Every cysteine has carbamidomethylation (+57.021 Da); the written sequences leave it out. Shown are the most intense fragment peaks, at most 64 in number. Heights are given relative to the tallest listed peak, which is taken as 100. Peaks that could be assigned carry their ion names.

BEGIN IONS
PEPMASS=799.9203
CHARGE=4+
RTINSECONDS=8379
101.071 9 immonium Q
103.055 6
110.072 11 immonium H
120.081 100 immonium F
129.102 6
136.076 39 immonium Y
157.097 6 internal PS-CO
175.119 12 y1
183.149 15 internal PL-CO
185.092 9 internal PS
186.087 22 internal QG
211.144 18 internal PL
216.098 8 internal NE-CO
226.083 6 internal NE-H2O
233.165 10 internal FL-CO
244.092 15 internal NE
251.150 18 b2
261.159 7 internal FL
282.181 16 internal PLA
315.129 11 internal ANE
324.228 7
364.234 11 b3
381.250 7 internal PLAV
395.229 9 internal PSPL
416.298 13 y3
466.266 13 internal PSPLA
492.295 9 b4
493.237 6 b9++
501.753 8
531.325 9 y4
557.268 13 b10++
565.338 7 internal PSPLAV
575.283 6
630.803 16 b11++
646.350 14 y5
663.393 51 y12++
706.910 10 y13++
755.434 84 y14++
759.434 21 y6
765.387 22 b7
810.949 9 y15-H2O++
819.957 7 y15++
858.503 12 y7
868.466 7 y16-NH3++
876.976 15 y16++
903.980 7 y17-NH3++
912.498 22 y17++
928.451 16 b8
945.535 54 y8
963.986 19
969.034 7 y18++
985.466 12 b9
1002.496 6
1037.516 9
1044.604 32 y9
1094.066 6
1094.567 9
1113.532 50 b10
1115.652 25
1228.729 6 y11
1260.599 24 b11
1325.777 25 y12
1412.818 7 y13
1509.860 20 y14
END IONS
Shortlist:
  LHLQGTDYGQFLANEPSPLAVSVIDDKLR, probability 0.99
Modifications: none; Monoisotopic mass: 3195.6564 Da; Error: -1.4 ppm; Explained intensity: 90%; Bonds covered: 23 of 28; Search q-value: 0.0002; Measured neutral mass: 3195.652 Da; Residues the ladder does not order: L1-H2, G5-D7, L19-A20, K27-L28

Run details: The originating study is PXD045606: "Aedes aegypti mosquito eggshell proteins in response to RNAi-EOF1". Taxonomy: Aedes aegypti aegypti. Eggshells enriched by Dounce homogenization and filtration, extracted in 6 M guanidine HCl, ethanol precipitated, run 1 cm into SDS-PAGE gel, in-gel trypsin/LysC digestion, Q Exactive Plus nanoESI LC-MS/MS. Conditions of this sample: material: eggshell from mature ovarian follicles; extract: 6 M guanidine hydrochloride extraction, gel band; time: 4 days after blood meal. The sample was digested using trypsin. Acquisition was done on Q Exactive Plus.